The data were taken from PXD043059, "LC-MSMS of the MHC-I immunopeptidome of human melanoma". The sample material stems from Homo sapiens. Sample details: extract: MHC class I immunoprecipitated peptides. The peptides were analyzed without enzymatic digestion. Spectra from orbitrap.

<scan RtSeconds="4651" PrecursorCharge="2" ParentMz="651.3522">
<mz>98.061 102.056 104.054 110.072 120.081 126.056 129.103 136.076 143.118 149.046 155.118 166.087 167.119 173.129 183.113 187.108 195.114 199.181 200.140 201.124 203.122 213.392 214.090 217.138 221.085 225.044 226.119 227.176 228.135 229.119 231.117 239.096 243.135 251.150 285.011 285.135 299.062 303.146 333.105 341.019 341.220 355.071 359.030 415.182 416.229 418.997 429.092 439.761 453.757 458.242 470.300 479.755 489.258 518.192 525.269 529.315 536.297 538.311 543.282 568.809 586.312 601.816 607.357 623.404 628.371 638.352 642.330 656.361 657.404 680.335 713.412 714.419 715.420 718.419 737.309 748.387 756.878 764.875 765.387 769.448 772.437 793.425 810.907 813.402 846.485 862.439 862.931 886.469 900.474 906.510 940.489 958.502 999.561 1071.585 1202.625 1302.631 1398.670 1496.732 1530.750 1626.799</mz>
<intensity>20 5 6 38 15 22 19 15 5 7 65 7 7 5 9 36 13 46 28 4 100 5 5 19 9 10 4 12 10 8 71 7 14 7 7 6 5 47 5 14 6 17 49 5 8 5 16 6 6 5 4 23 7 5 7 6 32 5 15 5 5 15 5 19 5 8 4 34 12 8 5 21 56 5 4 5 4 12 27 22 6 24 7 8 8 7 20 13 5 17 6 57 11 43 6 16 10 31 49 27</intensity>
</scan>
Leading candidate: VMIGEDKLIHF (confidence 99%)
Modifications: none; Monoisotopic mass: 1300.6849 Da; Precursor error: +3.8 ppm; Intensity explained: 34%; Bonds covered: 9 of 10; Source protein: T-complex protein 1 subunit beta (CCT2, P78371); Position in protein: 352-362; Precursor neutral mass: 1300.690 Da; Residues whose order the peaks leave open: G4-E5
Identified fragments: 203.122 -> a2, 231.117 -> b2, 958.502 -> y8, 303.146 -> y2, 1071.585 -> y9, 110.072 -> imm H, 536.297 -> y9 2+, 479.755 -> y8 2+, 120.081 -> imm F, 601.816 -> y10 2+, 886.469 -> b8, 657.404 -> y5, 999.561 -> b9, 416.229 -> y3, 166.087 -> y1, 285.135 -> y2-H2O, 772.437 -> y6, 104.054 -> imm M, 1202.625 -> y10, 940.489 -> y8-H2O, 529.315 -> y4, 568.809 -> b10 2+, 415.182 -> int(IGED), 102.056 -> imm E, 470.300 -> int(DKLI)